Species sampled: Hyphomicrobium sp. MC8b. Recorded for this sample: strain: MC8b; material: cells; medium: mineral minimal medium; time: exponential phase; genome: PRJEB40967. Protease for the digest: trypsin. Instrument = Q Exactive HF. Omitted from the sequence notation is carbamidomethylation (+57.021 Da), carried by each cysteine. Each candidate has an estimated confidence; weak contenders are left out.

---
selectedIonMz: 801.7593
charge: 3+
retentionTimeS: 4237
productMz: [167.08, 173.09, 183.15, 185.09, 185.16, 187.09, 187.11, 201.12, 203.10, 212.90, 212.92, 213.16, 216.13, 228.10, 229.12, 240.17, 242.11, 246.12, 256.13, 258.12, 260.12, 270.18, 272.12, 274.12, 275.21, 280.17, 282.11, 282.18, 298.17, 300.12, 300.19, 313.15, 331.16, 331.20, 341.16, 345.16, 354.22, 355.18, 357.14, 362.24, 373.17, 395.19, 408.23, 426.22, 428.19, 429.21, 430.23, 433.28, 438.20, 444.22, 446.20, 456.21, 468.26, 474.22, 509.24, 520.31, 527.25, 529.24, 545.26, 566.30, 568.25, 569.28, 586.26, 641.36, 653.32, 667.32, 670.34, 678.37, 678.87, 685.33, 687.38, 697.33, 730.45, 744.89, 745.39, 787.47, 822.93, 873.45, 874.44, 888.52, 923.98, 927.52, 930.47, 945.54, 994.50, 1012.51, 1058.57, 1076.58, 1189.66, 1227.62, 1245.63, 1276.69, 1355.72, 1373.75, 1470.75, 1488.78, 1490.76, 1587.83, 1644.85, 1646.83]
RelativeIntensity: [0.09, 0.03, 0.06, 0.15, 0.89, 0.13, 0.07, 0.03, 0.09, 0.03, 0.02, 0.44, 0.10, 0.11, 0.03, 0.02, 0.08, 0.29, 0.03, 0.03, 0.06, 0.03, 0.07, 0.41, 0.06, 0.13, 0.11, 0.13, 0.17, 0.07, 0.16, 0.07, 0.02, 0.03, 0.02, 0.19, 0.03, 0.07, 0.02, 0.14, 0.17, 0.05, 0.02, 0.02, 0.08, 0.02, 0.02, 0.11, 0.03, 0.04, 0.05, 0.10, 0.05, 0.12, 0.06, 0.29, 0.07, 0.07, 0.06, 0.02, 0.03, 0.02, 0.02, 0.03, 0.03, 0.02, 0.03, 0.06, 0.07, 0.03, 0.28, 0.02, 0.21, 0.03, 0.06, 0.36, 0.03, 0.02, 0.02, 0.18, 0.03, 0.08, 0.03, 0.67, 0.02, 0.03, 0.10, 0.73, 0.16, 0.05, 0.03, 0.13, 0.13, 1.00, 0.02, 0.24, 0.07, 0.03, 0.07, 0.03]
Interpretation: IVSWATTGVDPSIMGTGPISASKK, probability 0.99
Modifications: none; Chemical formula: C106H175N27O34S; Calculated mass: 2402.2515 Da; Precursor mass error: +1.9 ppm; Bond coverage: 19 of 23; Measured neutral mass: 2402.256 Da; Order not shown by the fragments: I1-V2, W4-A5, P18-I19
Peaks accounted for:
y14 1373.75
a2 185.16
y11 1076.58
y10 945.54
b2 213.16
SW internal 274.12
y8 787.47
SW-CO internal 246.12
y5 520.31
y14++ 687.38
y15 1488.78
y7 730.45
SWA internal 345.16
y9 888.52
TGVD internal 373.17
PSI internal 298.17
b3 300.19
y12 1189.66
PS internal 185.09
y3 362.24
y14-H2O 1355.72
PSI-H2O internal 280.17
y13 1276.69
b3-H2O 282.18
DPS-H2O internal 282.11
y4 433.28
SK internal 216.13
y11-H2O 1058.57
PS-H2O internal 167.08
TT internal 203.10
y10-H2O 927.52
TTG-H2O internal 242.11
y17 1644.85
VS internal 187.11
DPS internal 300.12
GVD internal 272.12
y14-H2O++ isotope 678.87
GTGP internal 313.15
TTG internal 260.12
y14-H2O++ 678.37
y2 275.21
SWAT internal 446.20
b4-H2O 468.26
VSWA internal 444.22
y19++ 923.98
b10-H2O 1012.51
SI internal 201.12
y17++ 822.93
WA internal 258.12
y16 1587.83
AT internal 173.09
y15++ 744.89
y18++ 873.45
y15-H2O 1470.75
PSIM internal 429.21
ATTG internal 331.16